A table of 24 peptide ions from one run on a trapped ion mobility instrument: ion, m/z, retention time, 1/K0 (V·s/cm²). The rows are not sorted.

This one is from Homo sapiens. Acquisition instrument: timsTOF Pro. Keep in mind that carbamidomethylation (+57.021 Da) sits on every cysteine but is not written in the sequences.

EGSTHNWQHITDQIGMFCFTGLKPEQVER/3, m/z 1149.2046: 76.2 min, 1/K0 1.138
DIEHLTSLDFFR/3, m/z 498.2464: 81.7 min, 1/K0 0.796
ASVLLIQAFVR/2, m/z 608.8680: 83.5 min, 1/K0 0.907
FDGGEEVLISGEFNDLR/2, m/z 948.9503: 79.4 min, 1/K0 1.136
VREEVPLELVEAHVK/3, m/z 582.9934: 56.2 min, 1/K0 0.905
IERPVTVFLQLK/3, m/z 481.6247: 64.1 min, 1/K0 0.808
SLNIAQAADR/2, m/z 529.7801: 35.4 min, 1/K0 0.847
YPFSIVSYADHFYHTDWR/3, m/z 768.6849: 82.0 min, 1/K0 0.984
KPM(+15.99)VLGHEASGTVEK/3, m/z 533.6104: 20.5 min, 1/K0 0.855
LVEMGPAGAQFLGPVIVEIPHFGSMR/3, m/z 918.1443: 101.6 min, 1/K0 1.155
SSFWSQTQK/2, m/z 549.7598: 34.0 min, 1/K0 0.860
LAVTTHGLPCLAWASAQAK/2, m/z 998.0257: 67.0 min, 1/K0 1.241
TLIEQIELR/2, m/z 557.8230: 61.8 min, 1/K0 0.896
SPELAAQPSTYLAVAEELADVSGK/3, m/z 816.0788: 100.9 min, 1/K0 1.042
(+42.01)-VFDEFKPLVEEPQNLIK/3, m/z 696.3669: 98.7 min, 1/K0 0.950
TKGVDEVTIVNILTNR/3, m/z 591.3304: 72.7 min, 1/K0 0.825
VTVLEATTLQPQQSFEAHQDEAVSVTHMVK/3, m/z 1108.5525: 68.0 min, 1/K0 1.145
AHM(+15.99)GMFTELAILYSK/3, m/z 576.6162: 70.1 min, 1/K0 0.885
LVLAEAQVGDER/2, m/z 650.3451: 45.3 min, 1/K0 0.977
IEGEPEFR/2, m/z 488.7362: 34.3 min, 1/K0 0.818
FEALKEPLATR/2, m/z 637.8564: 42.1 min, 1/K0 0.964
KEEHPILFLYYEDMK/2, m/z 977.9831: 67.5 min, 1/K0 1.170
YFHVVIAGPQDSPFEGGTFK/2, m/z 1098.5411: 72.4 min, 1/K0 1.239
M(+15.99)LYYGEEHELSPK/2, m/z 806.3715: 37.8 min, 1/K0 1.077